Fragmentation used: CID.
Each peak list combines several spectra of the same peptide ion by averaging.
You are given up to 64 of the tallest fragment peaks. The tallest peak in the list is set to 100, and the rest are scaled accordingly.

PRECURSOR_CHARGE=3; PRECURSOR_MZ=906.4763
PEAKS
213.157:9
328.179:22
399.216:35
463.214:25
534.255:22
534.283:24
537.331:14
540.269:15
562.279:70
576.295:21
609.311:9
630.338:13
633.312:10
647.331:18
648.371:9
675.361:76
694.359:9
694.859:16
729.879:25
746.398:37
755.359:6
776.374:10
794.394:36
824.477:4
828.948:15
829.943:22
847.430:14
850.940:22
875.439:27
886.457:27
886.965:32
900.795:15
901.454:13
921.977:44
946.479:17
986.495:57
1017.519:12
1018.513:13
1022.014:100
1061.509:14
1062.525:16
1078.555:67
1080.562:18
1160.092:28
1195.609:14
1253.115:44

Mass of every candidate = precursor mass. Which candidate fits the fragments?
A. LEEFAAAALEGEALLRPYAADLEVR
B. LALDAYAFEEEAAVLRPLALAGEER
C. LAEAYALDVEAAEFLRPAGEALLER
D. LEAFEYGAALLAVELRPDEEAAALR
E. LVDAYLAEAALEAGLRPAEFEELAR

E: LVDAYLAEAALEAGLRPAEFEELAR. Count of matched b and y ions: 1 for A, 1 for B, 3 for C, 1 for D and 24 for E.

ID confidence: 99%
Peak labels: y9 at 1061.509, y10^2+ at 609.311, y12^2+ at 694.359, y13^2+ at 729.879, y14^2+ at 794.394, y15^2+ at 850.940, y16^2+ at 886.457, y17^2+ at 921.977, y18^2+ at 986.495, y19^2+ at 1022.014, y20^2+ at 1078.555, y21^2+ at 1160.092, y22^2+ at 1195.609, y23^2+ at 1253.115, b2 at 213.157, b3 at 328.179, b4 at 399.216, b5 at 562.279, b6 at 675.361, b7 at 746.398, b8 at 875.439, b9 at 946.479, b10 at 1017.519, b16^2+ at 828.948, a5 at 534.283, precursor-NH3^3+ at 900.795, internal DAYL at 463.214, y16^2+ iso1 at 886.965, b10 iso1 at 1018.513, y9 iso1 at 1062.525